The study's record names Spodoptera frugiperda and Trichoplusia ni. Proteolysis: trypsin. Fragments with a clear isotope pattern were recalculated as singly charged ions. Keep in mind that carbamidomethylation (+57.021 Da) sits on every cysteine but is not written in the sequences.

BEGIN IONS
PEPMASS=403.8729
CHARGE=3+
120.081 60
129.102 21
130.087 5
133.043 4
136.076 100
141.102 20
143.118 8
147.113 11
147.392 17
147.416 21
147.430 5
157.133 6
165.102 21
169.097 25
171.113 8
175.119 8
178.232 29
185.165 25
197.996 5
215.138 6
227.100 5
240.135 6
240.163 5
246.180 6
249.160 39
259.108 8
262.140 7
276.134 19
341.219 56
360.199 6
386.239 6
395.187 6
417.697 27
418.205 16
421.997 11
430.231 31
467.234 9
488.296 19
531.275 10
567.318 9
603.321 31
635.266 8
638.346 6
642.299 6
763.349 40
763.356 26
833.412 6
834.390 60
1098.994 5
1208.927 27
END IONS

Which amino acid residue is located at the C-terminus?
That is lysine (K).

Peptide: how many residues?
The peptide has 10 residues.

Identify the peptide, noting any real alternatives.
{"YLVACDANRK": 0.99}

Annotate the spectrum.
129.102 -> y1-H2O, 130.087 -> y1-NH3, 133.043 -> C(cam) immonium, 136.076 -> Y immonium, 147.113 -> y1, 249.160 -> a2, 417.697 -> y7(2+), 467.234 -> y8(2+), 488.296 -> y4, 603.321 -> y5, 763.349 -> y6, 834.390 -> y7

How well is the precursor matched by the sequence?
Theoretical m/z = 403.8730, thus error = -0.3 ppm.

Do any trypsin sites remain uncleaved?
Cleavage did not occur after R9; the total is 1.

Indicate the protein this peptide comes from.
Actin-interacting protein 1 (LOC113501771, A0A7E5WEF2, Trichoplusia ni), residues 508 to 517.

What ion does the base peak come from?
The peak at m/z 136.076 is assigned to Y immonium, which represents the immonium ion of tyrosine.